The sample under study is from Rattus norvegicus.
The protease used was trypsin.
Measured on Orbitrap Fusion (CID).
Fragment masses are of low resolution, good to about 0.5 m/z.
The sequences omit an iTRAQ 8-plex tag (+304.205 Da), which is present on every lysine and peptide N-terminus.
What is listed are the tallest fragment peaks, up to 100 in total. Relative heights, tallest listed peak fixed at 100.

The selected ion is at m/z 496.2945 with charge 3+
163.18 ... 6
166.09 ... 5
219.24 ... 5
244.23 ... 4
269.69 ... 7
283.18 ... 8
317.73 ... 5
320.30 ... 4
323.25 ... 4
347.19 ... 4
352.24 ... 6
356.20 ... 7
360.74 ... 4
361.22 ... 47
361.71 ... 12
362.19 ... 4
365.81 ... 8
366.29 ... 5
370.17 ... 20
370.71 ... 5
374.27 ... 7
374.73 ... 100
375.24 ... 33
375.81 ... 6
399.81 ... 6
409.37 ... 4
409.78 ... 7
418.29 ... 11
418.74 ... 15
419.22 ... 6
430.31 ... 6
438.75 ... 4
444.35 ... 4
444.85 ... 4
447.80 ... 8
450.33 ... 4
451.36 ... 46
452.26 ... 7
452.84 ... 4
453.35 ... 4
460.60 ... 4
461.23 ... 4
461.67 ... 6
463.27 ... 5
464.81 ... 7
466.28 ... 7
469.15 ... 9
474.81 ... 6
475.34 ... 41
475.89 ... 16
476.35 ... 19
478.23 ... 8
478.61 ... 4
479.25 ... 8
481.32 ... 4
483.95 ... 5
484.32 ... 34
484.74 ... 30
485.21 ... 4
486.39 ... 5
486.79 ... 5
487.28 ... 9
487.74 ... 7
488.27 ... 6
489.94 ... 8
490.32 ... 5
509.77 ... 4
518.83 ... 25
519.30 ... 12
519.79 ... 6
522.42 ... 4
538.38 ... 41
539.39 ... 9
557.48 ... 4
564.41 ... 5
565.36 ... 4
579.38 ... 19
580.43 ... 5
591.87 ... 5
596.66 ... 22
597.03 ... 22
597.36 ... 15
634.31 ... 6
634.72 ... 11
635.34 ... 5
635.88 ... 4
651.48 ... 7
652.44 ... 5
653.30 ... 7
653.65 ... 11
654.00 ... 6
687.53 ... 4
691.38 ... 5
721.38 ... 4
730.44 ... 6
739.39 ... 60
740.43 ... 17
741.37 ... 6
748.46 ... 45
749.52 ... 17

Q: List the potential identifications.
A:
* IM(+15.99)SSPLSK | 99%

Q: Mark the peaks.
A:
- y1, 451.36
- y2, 538.38
- y3, 651.48
- y4, 748.46
- y4^2, 374.73
- b4, 739.39
- b4^2, 370.17
- b6^2, 475.34
- b7^2, 518.83
- y4-H2O^2, 365.81
- b4-H2O^2, 361.22
- b1 or y5^2, 418.29
- y1 isotope, 452.26
- y2 isotope, 539.39
- b4 isotope, 740.43
- y4 isotope, 749.52